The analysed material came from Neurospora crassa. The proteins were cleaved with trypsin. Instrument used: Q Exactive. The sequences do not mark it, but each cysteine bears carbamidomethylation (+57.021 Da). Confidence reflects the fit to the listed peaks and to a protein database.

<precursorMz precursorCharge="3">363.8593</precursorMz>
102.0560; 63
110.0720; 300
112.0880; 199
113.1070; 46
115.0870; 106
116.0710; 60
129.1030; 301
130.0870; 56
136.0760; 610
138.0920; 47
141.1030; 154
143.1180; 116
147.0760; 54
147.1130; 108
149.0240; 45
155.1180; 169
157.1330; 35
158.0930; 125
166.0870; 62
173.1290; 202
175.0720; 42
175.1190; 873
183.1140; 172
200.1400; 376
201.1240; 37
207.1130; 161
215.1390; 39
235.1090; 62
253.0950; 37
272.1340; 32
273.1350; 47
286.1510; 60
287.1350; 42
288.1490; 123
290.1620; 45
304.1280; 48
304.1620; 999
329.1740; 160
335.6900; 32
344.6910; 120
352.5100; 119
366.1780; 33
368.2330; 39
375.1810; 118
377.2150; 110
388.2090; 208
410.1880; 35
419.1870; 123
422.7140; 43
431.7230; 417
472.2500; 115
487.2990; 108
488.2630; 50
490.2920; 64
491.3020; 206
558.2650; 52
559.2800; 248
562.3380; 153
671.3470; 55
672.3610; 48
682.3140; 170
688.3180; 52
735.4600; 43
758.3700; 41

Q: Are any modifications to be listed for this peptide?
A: No, none to report.

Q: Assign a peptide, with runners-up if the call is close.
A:
#1 NLSSLRDER: 0.99

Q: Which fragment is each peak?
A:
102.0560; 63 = imm(E)
110.0720; 300 = ?
112.0880; 199 = imm(R-NH3)
113.1070; 46 = ?
115.0870; 106 = ?
116.0710; 60 = ?
129.1030; 301 = ?
130.0870; 56 = ?
136.0760; 610 = ?
138.0920; 47 = ?
141.1030; 154 = ?
143.1180; 116 = ?
147.0760; 54 = internal-SS-CO
147.1130; 108 = ?
149.0240; 45 = ?
155.1180; 169 = ?
157.1330; 35 = ?
158.0930; 125 = y_1-NH3
166.0870; 62 = ?
173.1290; 202 = internal-LS-CO
175.0720; 42 = internal-SS
175.1190; 873 = y_1
183.1140; 172 = internal-LS-H2O
200.1400; 376 = a_2
201.1240; 37 = internal-LS
207.1130; 161 = ?
215.1390; 39 = ?
235.1090; 62 = ?
253.0950; 37 = ?
272.1340; 32 = internal-RD
273.1350; 47 = ?
286.1510; 60 = y_2-H2O
287.1350; 42 = y_2-NH3
288.1490; 123 = y_4^2
290.1620; 45 = ?
304.1280; 48 = ?
304.1620; 999 = y_2
329.1740; 160 = ?
335.6900; 32 = ?
344.6910; 120 = y_5^2
352.5100; 119 = ?
366.1780; 33 = ?
368.2330; 39 = ?
375.1810; 118 = ?
377.2150; 110 = ?
388.2090; 208 = y_6^2
410.1880; 35 = ?
419.1870; 123 = y_3
422.7140; 43 = y_7-H2O^2
431.7230; 417 = y_7^2
472.2500; 115 = internal-SLRD
487.2990; 108 = ?
488.2630; 50 = y_8^2
490.2920; 64 = ?
491.3020; 206 = ?
558.2650; 52 = y_4-NH3
559.2800; 248 = ?
562.3380; 153 = ?
671.3470; 55 = y_5-NH3
672.3610; 48 = ?
682.3140; 170 = ?
688.3180; 52 = ?
735.4600; 43 = ?
758.3700; 41 = ?

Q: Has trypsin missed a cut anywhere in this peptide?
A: 1 found, after R6.